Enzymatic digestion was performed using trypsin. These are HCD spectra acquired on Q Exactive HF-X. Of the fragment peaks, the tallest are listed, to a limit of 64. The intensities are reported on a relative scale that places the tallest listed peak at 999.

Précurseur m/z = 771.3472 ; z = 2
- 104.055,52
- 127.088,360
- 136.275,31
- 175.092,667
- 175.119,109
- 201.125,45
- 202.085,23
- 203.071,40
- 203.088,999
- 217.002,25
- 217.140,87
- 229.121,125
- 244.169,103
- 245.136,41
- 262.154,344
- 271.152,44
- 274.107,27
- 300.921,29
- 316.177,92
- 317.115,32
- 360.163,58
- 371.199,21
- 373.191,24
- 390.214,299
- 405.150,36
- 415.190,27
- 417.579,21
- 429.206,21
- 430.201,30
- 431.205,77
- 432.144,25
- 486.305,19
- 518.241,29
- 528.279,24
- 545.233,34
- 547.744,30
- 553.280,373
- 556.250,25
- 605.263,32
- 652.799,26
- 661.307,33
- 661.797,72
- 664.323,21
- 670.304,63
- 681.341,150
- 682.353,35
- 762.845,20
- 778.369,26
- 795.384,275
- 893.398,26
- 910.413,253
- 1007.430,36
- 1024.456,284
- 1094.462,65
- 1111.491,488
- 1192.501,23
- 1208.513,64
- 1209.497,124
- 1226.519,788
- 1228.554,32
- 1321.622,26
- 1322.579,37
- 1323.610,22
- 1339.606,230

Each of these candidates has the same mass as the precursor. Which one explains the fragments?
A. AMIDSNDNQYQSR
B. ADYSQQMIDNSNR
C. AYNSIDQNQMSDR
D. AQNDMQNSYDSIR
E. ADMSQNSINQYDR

The peptide is AMIDSNDNQYQSR (A).

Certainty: 0.99
Assignments: 175.119 [y1], 262.154 [y2], 390.214 [y3], 553.280 [y4], 681.341 [y5], 795.384 [y6], 910.413 [y7], 1024.456 [y8], 1111.491 [y9], 556.250 [y9²⁺], 1226.519 [y10], 1339.606 [y11], 670.304 [y11²⁺], 203.088 [b2], 316.177 [b3], 431.205 [b4], 373.191 [y3-NH3], 1007.430 [y8-NH3], 1094.462 [y9-NH3], 1208.513 [y10-H2O], 1209.497 [y10-NH3], 1322.579 [y11-NH3], 661.307 [y11-H2O²⁺], 661.797 [y11-NH3²⁺], 175.092 [a2], 201.125 [ID-CO internal], 202.085 [SN internal], 203.071 [DS internal], 217.140 [MI-CO internal], 229.121 [ID internal], 245.136 [MI internal], 317.115 [DSN internal], 360.163 [MID internal], 430.201 [IDSN internal], 432.144 [DSND internal], 104.055 [imm(M)]